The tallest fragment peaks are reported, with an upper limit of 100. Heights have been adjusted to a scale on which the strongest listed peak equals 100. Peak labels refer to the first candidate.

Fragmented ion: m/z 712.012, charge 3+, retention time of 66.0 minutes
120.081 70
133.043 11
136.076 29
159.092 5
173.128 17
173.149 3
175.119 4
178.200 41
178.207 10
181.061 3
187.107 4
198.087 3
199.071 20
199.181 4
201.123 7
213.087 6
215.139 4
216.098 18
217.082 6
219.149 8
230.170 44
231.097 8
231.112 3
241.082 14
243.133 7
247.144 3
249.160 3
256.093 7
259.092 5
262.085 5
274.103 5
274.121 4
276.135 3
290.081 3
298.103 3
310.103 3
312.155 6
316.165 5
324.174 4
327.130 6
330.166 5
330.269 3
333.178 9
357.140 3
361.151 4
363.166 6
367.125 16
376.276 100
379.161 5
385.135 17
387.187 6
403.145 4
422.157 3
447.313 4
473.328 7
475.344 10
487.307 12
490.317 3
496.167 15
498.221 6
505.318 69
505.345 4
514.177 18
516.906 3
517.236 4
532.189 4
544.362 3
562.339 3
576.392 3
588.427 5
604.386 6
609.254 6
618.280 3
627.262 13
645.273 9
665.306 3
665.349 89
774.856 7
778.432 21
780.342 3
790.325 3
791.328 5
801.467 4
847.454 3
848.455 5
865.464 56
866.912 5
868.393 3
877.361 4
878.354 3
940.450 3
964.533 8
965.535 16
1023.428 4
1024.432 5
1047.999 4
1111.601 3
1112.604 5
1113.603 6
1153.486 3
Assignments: 120.081 -> imm F; 133.043 -> imm C(cam); 136.076 -> imm Y; 173.128 -> internal SL-CO; 187.107 -> internal VS; 198.087 -> internal SQ-H2O; 199.071 -> internal SE-H2O; 201.123 -> internal SL; 215.139 -> internal EL-CO; 216.098 -> internal SQ; 217.082 -> internal SE; 219.149 -> internal FV-CO; 230.170 -> cleaved tag; 231.097 -> a2; 241.082 -> b2-H2O; 243.133 -> internal EL; 247.144 -> internal FV; 256.093 -> internal EGS-H2O; 259.092 -> b2; 262.085 -> internal C(cam)E-CO; 274.103 -> internal EGS; 274.121 -> internal LC(cam); 276.135 -> internal QF; 290.081 -> internal C(cam)E; 298.103 -> b3-H2O; 312.155 -> internal SEL-H2O; 324.174 -> y3-H2O^2; 330.166 -> internal SEL; 333.178 -> y3^2; 361.151 -> internal SLC(cam); 363.166 -> internal SQF; 376.276 -> y1; 379.161 -> internal YSQ; 385.135 -> b4-H2O; 387.187 -> internal GSEL; 403.145 -> b4; 487.307 -> y2-H2O; 505.318 -> y2; 514.177 -> b5-H2O; 532.189 -> b5; 627.262 -> b6-H2O; 645.273 -> b6; 665.349 -> y3; 778.432 -> y4; 790.325 -> b7-H2O; 847.454 -> y5-H2O; 865.464 -> y5; 877.361 -> b8-H2O; 964.533 -> y6; 1023.428 -> b9; 1024.432 -> b9 iso1; 1111.601 -> y7
Match: EEGSELYSQFVSLC(cam)EK(tmt)
Estimated probability: 0.99
Formula: C90[13C]4H145N20[15N]O33S; Intensity explained: 74%; Cleavages seen: 11 of 15; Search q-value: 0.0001; Protein: D-aminoacyl-tRNA deacylase 2 (Dtd2, Q8BHA3); Species: Mus musculus; Order taken from the database: G3-S4, Y7-Q9

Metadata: The biological source of the sample is Mus musculus. Experimental condition: run type: fraction series; material: liver; genotype: Hlcs floxed; time: 24 h fasted; tmt mix: eGFP-injected control and iCre-injected Hlcs liver knockout; fraction: 16. Proteins were digested with trypsin. Peptides were fragmented with HCD and the spectra were recorded on Orbitrap Fusion Lumos.